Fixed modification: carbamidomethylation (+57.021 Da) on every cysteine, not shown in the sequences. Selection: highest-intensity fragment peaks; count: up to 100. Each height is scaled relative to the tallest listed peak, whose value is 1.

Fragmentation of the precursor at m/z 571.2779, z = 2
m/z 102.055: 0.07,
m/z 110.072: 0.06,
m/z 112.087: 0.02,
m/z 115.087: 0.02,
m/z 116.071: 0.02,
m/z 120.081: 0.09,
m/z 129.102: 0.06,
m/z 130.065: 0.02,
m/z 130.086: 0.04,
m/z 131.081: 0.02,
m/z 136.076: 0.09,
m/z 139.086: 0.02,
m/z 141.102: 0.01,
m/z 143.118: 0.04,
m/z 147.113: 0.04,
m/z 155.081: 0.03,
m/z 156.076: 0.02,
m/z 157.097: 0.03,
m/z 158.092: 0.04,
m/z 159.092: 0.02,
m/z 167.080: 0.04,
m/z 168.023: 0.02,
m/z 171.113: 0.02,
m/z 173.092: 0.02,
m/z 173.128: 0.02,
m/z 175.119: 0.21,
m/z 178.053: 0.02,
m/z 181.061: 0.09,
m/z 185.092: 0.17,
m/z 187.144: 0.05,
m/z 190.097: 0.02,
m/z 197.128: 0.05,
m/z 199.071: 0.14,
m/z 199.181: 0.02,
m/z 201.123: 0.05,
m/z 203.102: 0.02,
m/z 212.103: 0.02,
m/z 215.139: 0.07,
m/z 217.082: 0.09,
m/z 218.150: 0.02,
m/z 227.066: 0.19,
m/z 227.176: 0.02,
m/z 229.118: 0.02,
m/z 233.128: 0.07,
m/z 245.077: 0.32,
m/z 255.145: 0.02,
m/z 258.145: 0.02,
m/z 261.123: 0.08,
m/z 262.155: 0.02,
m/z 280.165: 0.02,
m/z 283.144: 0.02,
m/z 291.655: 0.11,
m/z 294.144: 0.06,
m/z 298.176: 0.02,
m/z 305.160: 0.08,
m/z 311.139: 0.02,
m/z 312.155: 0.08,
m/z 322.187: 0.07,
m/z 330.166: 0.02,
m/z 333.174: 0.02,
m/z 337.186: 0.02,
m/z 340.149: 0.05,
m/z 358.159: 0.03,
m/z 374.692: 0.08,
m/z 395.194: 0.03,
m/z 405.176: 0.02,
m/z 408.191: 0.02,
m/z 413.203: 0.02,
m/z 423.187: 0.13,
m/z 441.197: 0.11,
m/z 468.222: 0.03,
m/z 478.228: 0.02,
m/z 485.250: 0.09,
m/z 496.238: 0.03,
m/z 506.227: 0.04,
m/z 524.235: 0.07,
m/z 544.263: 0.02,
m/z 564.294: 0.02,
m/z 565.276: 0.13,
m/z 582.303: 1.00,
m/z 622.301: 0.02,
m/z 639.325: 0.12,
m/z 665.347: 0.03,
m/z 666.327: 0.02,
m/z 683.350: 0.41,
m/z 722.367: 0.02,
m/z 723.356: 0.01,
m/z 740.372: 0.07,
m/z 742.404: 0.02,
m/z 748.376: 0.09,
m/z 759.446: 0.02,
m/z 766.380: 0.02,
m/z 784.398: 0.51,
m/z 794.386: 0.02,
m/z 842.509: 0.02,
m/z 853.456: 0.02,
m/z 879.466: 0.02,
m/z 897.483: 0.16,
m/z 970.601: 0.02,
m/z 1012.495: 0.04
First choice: EDLTTPYFR (0.99)
PTMs: none | Chemical formula: C52H76N12O17 | Precursor mass error: -3.4 ppm | Stretches of unproven order: E1-D2
Assigned peaks: a1 102.055 | R-NH3 immonium 112.087 | F immonium 120.081 | Y immonium 136.076 | y1-NH3 158.092 | y1 175.119 | int TT-H2O 185.092 | int LT-CO 187.144 | int LT-H2O 197.128 | int DL-CO 201.123 | int TT 203.102 | int LT 215.139 | a2 217.082 | b2-H2O 227.066 | int DL 229.118 | int PY-CO 233.128 | b2 245.077 | int PY 261.123 | y4-NH3++ 283.144 | y4++ 291.655 | y2-NH3 305.160 | int YF 311.139 | y2 322.187 | a3 330.166 | y5-H2O++ 333.174 | b3-H2O 340.149 | b3 358.159 | int PYF 408.191 | b4-H2O 441.197 | y3-NH3 468.222 | y3 485.250 | y4-H2O 564.294 | y4-NH3 565.276 | y4 582.303 | y5-NH3 666.327 | y5 683.350 | y6-H2O 766.380 | y6 784.398 | y7-H2O 879.466 | y7 897.483

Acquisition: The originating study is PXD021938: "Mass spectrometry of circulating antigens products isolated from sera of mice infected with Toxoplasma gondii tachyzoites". The study looks for circulating Toxoplasma gondii antigens in the serum of mice with acute infection with the virulent RH strain. Serum taken 60 h after challenge was immunoprecipitated with anti-excretory-secretory antigen serum and the pulled-down proteins were identified by LC-MS/MS. The single run holds this one pull-down. Conditions of this sample: organism: Mus musculus infected with Toxoplasma gondii; material: serum; treatment: infection with T. gondii RH tachyzoites; time: 60 h post-infection; extract: immunoprecipitation with anti-ESA mouse serum, SDS-PAGE. The sample was digested using trypsin. Acquisition instrument: Q Exactive HF.